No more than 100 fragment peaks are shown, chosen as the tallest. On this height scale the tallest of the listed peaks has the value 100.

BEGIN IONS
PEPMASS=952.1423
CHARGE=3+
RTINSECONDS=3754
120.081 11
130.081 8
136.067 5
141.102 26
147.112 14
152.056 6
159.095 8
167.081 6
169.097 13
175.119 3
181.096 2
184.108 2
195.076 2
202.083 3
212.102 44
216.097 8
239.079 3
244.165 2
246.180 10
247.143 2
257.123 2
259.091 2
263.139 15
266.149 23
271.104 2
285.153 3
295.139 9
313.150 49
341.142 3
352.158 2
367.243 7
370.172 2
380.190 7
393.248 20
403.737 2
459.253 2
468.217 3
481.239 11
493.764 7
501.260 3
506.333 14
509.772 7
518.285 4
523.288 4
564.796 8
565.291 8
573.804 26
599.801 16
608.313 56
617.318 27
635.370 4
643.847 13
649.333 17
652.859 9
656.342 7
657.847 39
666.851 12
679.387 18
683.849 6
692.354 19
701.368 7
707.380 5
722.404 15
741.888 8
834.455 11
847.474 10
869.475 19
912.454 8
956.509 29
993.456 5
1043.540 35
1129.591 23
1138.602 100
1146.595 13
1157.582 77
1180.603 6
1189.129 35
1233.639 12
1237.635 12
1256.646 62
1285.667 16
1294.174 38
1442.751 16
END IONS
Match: S[+79.9663]VPNTPLRPNQQSVVNSSFSELFVK (prob. 95%)
PTMs: phosphorylation on S1; Monoisotopic mass: 2853.4062 Da; Explained intensity: 64%; Bond coverage: 14 of 24; Order taken from the database: S1-N4, P6-Q12, S13-V14
Peak identities: 147.112 is y1, 246.180 is y2, 393.248 is y3, 506.333 is y4, 635.370 is y5, 722.404 is y6, 869.475 is y7, 956.509 is y8, 1043.540 is y9, 1157.582 is y10, 1256.646 is y11, 1442.751 is y13, 1138.602 is y20(2+), 1189.129 is y21(2+), 1129.591 is y20-H2O(2+), 1180.603 is y21-NH3(2+), 1237.635 is y22-NH3(2+), 1285.667 is y23-H2O(2+), 169.097 is b2-H3PO4, 266.149 is b3-H3PO4, 380.190 is b4-H3PO4, 481.239 is b5-H3PO4, 847.474 is b8-H3PO4, 657.847 is b12-H3PO4(2+), 701.368 is b13-H3PO4(2+), 239.079 is a2, 184.108 is int PN-CO, 202.083 is int NS, 212.102 is int PN, 216.097 is int NT, 247.143 is int FV, 257.123 is int QQ, 295.139 is int PNT-H2O, 313.150 is int PNT, 367.243 is int PLR, 468.217 is int PNQQ, 523.288 is int PNTPL, 679.387 is int PNTPLR, 120.081 is immonium F

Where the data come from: The sample under study is from Homo sapiens. Sample details: material: cancer cell line. enzyme=trypsin. Measurements were performed with Q Exactive Plus as the instrument.